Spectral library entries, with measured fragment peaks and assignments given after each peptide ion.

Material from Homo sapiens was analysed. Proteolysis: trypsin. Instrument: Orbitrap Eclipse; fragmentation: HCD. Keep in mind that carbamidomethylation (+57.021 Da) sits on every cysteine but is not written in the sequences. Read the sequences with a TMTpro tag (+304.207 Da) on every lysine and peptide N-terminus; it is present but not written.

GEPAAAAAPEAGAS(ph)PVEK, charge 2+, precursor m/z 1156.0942
1725.938 [5.4%]
1440.737 [5.4%]
1439.728 [4.6%]
1415.776 [5.1%]
1344.737 [8.1%]
1343.737 [8.1%]
1342.730 [6.7%]
1290.705 [7.4%]
1272.697 [36.5%]
1271.695 [29.1%]
1270.691 [10.7%] [y10-H3PO4]
1254.685 [6.7%]
1242.652 [4.9%]
1170.609 [7.3%]
1117.604 [9.6%]
1116.575 [4.9%]
1115.575 [4.6%]
1108.607 [24.5%]
1046.602 [10.5%] [y8-H3PO4 M+2]
1045.599 [9.4%] [y8-H3PO4 M+1]
1044.595 [8.0%] [y8-H3PO4]
974.562 [10.0%]
944.516 [51.8%]
943.513 [34.0%] [b8]
917.536 [11.0%] [y6-H3PO4 M+1]
916.533 [10.7%] [y6-H3PO4]
873.480 [53.6%]
872.477 [39.7%] [b7]
846.503 [12.2%]
845.498 [10.3%] [y5-H3PO4]
844.485 [4.8%] [a7]
821.384 [5.5%]
802.443 [39.9%]
801.440 [34.4%] [b6]
777.485 [52.6%]
776.481 [46.4%] [y4]
773.446 [5.7%] [a6]
731.406 [39.6%]
730.403 [35.8%] [b5]
702.408 [9.0%] [a5]
679.427 [4.2%] [y3]
659.367 [37.3%] [b4]
631.371 [12.4%] [a4]
592.271 [5.2%]
588.329 [11.2%] [b3]
580.361 [29.3%] [y2]
562.351 [8.8%] [y2-H2O]
495.217 [6.1%]
491.277 [100.0%] [b2]
463.282 [29.4%] [a2]
453.244 [5.5%] [internal-PAAAAA]
451.319 [54.4%] [y1]
388.287 [13.1%]
382.207 [10.4%] [internal-PAAAA]
362.235 [28.4%] [b1]
311.170 [8.6%] [internal-PAAA]
305.213 [27.9%] [tag ion]
298.138 [9.5%] [internal-EPA]
240.133 [14.0%] [internal-PAA]
233.179 [10.4%]
230.169 [23.4%]
227.101 [4.6%] [internal-EP]
181.617 [69.8%]
181.610 [9.8%]
Reliability: 99%